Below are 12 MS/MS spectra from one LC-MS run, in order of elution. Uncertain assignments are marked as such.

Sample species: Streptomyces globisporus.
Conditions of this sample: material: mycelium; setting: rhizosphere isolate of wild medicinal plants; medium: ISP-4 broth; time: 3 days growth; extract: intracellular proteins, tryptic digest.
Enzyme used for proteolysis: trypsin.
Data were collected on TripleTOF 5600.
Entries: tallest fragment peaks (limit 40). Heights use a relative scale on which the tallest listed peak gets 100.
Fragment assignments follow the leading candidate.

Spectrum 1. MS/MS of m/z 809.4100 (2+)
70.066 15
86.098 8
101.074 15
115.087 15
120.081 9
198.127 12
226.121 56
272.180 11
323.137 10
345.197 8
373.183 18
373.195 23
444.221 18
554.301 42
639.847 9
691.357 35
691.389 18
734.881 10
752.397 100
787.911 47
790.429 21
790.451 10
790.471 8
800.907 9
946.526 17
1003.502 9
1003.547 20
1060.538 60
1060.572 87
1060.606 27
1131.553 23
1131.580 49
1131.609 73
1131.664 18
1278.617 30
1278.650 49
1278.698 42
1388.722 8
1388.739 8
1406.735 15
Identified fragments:
y5: 554.301
y6 +H: 691.357
y7 +V: 790.429
y9 +GV: 946.526
y10 +G: 1003.547
y11 +G: 1060.572
y12 +A: 1131.609
y13 +F: 1278.650
y13 2+: 639.847
y14 +Q: 1406.735
y15 2+ +P: 752.397
b3-NH3: 323.137
parent-NH3 2+: 800.907
internal-PQ: 226.121
imm(P): 70.066
imm(F): 120.081
Peptide: (carb)-APQFAGGGVVHGPQPR
ID confidence: low

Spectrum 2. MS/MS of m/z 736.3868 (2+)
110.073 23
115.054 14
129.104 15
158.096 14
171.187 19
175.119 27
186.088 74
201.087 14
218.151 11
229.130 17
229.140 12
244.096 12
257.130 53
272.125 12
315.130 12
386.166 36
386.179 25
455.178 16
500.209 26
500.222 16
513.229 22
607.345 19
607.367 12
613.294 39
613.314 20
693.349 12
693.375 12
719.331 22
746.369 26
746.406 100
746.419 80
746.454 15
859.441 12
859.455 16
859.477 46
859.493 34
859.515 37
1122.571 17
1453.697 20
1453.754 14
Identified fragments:
y2 +AK: 218.151
y8: 746.406
y9 +I: 859.493
b2 +(carb)-AA: 186.088
b4 +AE: 386.166
b5 +N: 500.209
b6 +I: 613.294
y1-H2O: 129.104
a3: 229.130
internal-AAE: 272.125
internal-AEN: 315.130
Peptide: (carb)-AAAENIIPTTTGAAK
ID confidence: low

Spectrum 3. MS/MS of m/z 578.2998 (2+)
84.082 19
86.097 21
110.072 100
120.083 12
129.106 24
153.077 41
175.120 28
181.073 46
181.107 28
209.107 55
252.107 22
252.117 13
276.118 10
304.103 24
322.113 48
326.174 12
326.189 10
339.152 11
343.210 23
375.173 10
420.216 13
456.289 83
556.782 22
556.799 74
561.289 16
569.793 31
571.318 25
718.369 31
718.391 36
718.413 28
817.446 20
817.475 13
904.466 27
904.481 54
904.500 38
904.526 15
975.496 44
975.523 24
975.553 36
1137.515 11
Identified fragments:
y1 +R: 175.120
y3 +PA: 343.210
y4 +L: 456.289
y5 +D: 571.318
y6 +F: 718.391
y7 +V: 817.446
y8 +S: 904.481
y9 +A: 975.523
b1 +(carb)-H: 181.073
b2 +A: 252.107
a1: 153.077
parent-NH3 2+: 569.793
imm(L/I): 86.097
imm(H): 110.072
imm(F): 120.083
Peptide: (carb)-HASVFDLPAR
ID confidence: high
Elemental formula: C51H78N16O15 | From protein: Phosphoglycerate kinase (pgk, A0ABN8V585) | Order not fixed by the main ion series: P8-A9

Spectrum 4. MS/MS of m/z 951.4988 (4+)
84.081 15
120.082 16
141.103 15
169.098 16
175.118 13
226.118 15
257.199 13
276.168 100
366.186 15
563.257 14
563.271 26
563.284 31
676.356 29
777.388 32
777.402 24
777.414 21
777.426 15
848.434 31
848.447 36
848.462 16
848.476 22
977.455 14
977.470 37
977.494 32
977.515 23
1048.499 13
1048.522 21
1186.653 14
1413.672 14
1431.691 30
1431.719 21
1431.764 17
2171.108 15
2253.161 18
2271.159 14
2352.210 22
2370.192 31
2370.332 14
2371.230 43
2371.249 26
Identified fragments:
y1 +R: 175.118
y2 +T: 276.168
y5 +TAD: 563.284
y6 +L: 676.356
y7 +T: 777.414
y8 +A: 848.447
y9 +E: 977.494
y10 +A: 1048.522
y15: 1431.719
b23: 2171.108
b25 +TV: 2371.249
y15-H2O: 1413.672
internal-PA-CO: 141.103
internal-PA: 169.098
internal-PAG: 226.118
imm(K-NH3): 84.081
imm(F): 120.082
Peptide: VTGTGPTGKPAPAGFFTLGADKVTVPAGGTAEATLTADTR selected as M+1
ID confidence: high
Elemental formula: C167H269N45O56 | From protein: Peptidase S8 and S53, subtilisin, kexin, sedolisin (SGL43_05262, A0ABM9H3L1) | Order not fixed by the main ion series: V1-V23, T24-V25, P26-T30, T36-D38

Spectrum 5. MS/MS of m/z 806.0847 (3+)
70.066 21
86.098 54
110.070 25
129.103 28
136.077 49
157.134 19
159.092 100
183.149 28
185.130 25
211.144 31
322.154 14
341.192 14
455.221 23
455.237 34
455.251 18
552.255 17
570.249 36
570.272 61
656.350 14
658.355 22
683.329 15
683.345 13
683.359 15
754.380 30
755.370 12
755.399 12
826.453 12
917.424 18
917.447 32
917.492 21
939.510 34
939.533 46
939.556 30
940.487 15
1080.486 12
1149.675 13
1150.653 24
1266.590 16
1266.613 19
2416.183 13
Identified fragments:
y3 +HGK: 341.192
y5 +GG: 455.237
y6 +N(deam): 570.272
y7 +I: 683.345
y8 +A: 754.380
y9 +Y: 917.447
y11 +WY: 1266.590
b2 +AL: 185.130
b6: 658.355
b7 +P: 755.399
b8 +A: 826.453
b9 +I: 939.533
b11 +PL: 1149.675
y1-H2O: 129.103
a2: 157.134
internal-IP-CO: 183.149
internal-IP: 211.144
imm(P): 70.066
imm(L/I): 86.098
imm(H): 110.070
imm(Y): 136.077
imm(W): 159.092
Peptide: ALVDKMPAIPLWYYAIN(deam)GGHGK selected as M+1
ID confidence: high
Elemental formula: C114H171N27O29S | Order not fixed by the main ion series: A1-L2, V3-M6, P10-L11, W12-Y13, H20-K22

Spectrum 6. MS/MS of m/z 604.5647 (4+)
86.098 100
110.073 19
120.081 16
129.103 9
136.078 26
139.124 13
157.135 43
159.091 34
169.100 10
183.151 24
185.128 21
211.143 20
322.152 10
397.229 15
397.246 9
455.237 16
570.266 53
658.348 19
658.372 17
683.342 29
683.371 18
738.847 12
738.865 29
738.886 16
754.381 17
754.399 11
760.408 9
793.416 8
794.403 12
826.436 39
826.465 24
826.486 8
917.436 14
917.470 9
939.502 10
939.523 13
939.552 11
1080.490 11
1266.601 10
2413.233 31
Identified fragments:
y5: 455.237
y6 +N(deam): 570.266
y7 +I: 683.342
y8 +A: 754.381
y9 +Y: 917.436
y10 +Y: 1080.490
y11 +W: 1266.601
y13 2+ +PL: 738.865
b2 +AL: 185.128
b6: 658.348
b8 +PA: 826.436
b9 +I: 939.523
y1-H2O: 129.103
a2: 157.135
internal-IP: 211.143
imm(L/I): 86.098
imm(H): 110.073
imm(Y): 136.078
imm(W): 159.091
Peptide: ALVDKMPAIPLWYYAIN(deam)GGHGK
ID confidence: very high
Elemental formula: C114H171N27O29S | Order not fixed by the main ion series: A1-L2, V3-M6, P7-A8, P10-L11, G18-K22

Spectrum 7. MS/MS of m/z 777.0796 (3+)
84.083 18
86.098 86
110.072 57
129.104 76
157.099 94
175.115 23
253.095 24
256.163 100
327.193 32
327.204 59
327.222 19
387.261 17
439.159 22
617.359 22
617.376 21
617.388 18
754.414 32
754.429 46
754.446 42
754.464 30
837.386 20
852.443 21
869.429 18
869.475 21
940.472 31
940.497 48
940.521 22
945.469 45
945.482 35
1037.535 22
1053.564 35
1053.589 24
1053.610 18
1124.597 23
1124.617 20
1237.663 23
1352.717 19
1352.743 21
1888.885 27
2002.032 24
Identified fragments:
y5: 617.376
y6 +H: 754.446
y7 +D: 869.475
y8 +A: 940.497
y9 +L: 1053.589
y10 +A: 1124.617
y12 +DL: 1352.743
y15 2+ +HDV: 852.443
y17 2+ +GE: 945.482
y19 2+ +AI: 1037.535
b1 +(carb)-I: 157.099
b2 +V: 256.163
b3 +A: 327.204
a1: 129.104
internal-HD: 253.095
internal-GEHD: 439.159
imm(L/I): 86.098
imm(H): 110.072
Peptide: (carb)-IVAIGEHDVDLALADHMVVLR
ID confidence: high
Elemental formula: C102H169N29O31S | Order not fixed by the main ion series: G5-E6, H7-V9, D10-L11, M17-R21

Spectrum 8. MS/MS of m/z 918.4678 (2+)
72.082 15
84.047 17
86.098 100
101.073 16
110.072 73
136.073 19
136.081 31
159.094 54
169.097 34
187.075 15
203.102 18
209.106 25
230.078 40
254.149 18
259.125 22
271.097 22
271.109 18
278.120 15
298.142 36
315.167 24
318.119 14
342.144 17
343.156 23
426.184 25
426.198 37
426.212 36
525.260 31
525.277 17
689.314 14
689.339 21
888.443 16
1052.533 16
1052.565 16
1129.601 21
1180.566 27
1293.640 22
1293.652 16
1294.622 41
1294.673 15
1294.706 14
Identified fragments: no assignments
Peptide: unidentified

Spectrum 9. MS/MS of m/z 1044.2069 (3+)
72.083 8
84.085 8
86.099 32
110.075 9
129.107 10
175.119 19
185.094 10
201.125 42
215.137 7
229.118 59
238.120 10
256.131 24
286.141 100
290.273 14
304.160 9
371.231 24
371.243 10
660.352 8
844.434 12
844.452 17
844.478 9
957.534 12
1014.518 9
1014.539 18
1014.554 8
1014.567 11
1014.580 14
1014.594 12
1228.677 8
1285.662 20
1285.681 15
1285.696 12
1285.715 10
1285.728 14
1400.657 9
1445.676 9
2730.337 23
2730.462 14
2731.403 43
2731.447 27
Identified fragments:
y1 +R: 175.119
y2 +E: 304.160
y7: 844.452
y8 +L: 957.534
y9 +G: 1014.554
y11 +TL: 1228.677
y12 +G: 1285.715
y25: 2731.403
b2 +VE: 229.118
b3 +G: 286.141
a2: 201.125
internal-PS: 185.094
internal-TL: 215.137
internal-PSA-H2O: 238.120
internal-PSA: 256.131
imm(V): 72.083
imm(L/I): 86.099
Peptide: VEGLPSAMANELLKFEDGTLGLALNLEER selected as M+1
ID confidence: high
Elemental formula: C137H225N35O46S | From protein: ATP synthase subunit alpha (atpA, A0ABN8UT89) | Order not fixed by the main ion series: V1-E2, P5-D17, T19-L20, A23-E27

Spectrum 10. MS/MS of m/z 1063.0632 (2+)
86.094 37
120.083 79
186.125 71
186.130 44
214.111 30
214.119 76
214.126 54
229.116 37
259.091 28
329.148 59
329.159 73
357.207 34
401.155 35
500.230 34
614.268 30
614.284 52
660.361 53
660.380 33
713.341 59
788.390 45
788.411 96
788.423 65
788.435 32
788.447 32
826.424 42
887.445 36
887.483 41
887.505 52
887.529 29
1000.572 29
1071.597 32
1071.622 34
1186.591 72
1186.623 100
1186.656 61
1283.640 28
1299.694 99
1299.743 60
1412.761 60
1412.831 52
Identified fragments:
y6: 660.361
y8 +GA: 788.411
y9 +V: 887.483
y10 +L: 1000.572
y11 +A: 1071.597
y12 +D: 1186.623
y13 +I: 1299.694
b2 +NV: 214.119
b3 +D: 329.148
b6 +LGD: 614.284
b7 +V: 713.341
b8 +L: 826.424
y3-H2O: 357.207
a2: 186.125
internal-DL: 229.116
internal-EE: 259.091
imm(L/I): 86.094
Peptide: NVDLGDVLIDALVGAGVEEVK
ID confidence: very high
Elemental formula: C93H157N23O33 | From protein: DNA-directed RNA polymerase subunit beta' (rpoC, A0A423V2V0) | Order not fixed by the main ion series: N1-V2, L4-D6, G14-A15, G16-K21

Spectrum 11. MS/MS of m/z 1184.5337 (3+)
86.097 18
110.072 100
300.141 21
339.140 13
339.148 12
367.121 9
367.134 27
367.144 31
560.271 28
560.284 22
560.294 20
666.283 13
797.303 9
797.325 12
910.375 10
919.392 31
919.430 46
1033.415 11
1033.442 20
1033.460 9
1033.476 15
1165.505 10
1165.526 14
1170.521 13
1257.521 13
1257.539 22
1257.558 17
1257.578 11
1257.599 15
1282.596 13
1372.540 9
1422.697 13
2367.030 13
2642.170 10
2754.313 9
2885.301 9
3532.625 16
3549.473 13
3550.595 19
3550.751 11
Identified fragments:
y4: 560.284
y7 +PFD: 919.430
y8 +N: 1033.476
y9 +H: 1170.521
y10 +S: 1257.558
y23: 2642.170
b3 +(carb)-DAH: 367.134
b7: 797.303
b8 +L: 910.375
b12: 1282.596
b11-H2O: 1165.505
a3: 339.140
imm(L/I): 86.097
imm(H): 110.072
Peptide: (carb)-DAHPMAMLSSVVSALSTFYQDSHNPFDEQQR
ID confidence: very low

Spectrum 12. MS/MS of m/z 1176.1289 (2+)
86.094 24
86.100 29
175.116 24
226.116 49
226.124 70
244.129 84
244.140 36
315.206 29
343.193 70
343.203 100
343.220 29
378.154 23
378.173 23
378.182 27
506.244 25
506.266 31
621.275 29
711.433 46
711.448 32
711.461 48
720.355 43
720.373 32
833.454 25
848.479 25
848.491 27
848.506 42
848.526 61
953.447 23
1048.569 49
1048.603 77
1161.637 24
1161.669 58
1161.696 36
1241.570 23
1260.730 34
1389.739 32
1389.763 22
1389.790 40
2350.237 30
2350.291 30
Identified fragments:
y1 +R: 175.116
y6: 711.448
y7 +H: 848.506
y9 +AE: 1048.603
y10 +I: 1161.669
y11 +V: 1260.730
y12 +E: 1389.790
b2 +(carb)-TV: 244.129
b3 +V: 343.193
b4 +Y: 506.266
b6 +DV: 720.355
b7 +L: 833.454
b2-H2O: 226.116
a3: 315.206
imm(L/I): 86.094
Peptide: (carb)-TVVYDVLEEVIAEHPVLLNR
ID confidence: high
Elemental formula: C106H171N27O33 | From protein: DNA-directed RNA polymerase subunit beta' (rpoC, A0A423V2V0) | Order not fixed by the main ion series: T1-V2, D5-V6, A12-E13, P15-N19